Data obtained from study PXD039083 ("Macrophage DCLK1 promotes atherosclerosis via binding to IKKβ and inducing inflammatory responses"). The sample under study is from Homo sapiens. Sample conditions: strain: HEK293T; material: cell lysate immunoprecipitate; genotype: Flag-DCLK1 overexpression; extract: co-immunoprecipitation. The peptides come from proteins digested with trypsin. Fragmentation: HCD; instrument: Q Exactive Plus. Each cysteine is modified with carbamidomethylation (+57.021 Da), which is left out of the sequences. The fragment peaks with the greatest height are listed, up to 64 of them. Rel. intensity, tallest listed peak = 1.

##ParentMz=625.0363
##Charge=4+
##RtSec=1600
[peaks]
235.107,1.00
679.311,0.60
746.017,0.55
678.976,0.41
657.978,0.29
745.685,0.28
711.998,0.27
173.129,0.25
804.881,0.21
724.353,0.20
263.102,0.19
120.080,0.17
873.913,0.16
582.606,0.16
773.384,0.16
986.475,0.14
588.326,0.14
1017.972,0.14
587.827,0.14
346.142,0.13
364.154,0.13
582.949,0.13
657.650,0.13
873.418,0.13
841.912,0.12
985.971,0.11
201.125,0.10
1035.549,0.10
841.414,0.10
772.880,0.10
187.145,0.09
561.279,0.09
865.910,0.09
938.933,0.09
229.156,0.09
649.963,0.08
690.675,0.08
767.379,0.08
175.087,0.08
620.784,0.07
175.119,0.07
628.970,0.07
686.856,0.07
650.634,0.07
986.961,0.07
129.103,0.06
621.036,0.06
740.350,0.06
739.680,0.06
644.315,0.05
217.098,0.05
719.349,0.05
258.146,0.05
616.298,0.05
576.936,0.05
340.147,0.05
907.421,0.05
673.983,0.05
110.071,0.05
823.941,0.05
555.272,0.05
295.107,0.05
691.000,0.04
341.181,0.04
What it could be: {"DFTVSAMHGDM(ox)DQKERDVIMR": "80%", "DFTVSAMHGDMDQKERDVIM(ox)R": "10%"}
From protein: Eukaryotic initiation factor 4A-I (EIF4A1, P60842) | Residues: 296-316 | Neutral mass: 2496.116 Da
Peaks accounted for, taking the likeliest candidate: 235.107: a2, 679.311: y17^3+ isotope, 746.017: y19^3+ isotope, 678.976: y17^3+, 745.685: y19^3+, 711.998: y18^3+, 173.129: int(TV-CO), 804.881: y13^2+, 263.102: b2, 120.080: imm. F, 873.913: y14^2+ isotope, 582.606: y14^3+, 773.384: y13-CH4SO^2+ isotope, 986.475: y17-CH4SO^2+ isotope, 588.326: y9^2+ isotope, 1017.972: y17^2+, 587.827: y9^2+, 346.142: b3-H2O, 364.154: b3, 873.418: y14^2+, 841.912: y14-CH4SO^2+ isotope, 985.971: y17-CH4SO^2+, 201.125: int(TV), 841.414: y14-CH4SO^2+, 772.880: y13-CH4SO^2+, 938.933: y15^2+, 649.963: y16^3+, 620.784: precursor-NH3^4+, 175.119: y1, 621.036: precursor-NH3^4+ isotope, 258.146: int(KE), 340.147: int(AMH), 110.071: imm. H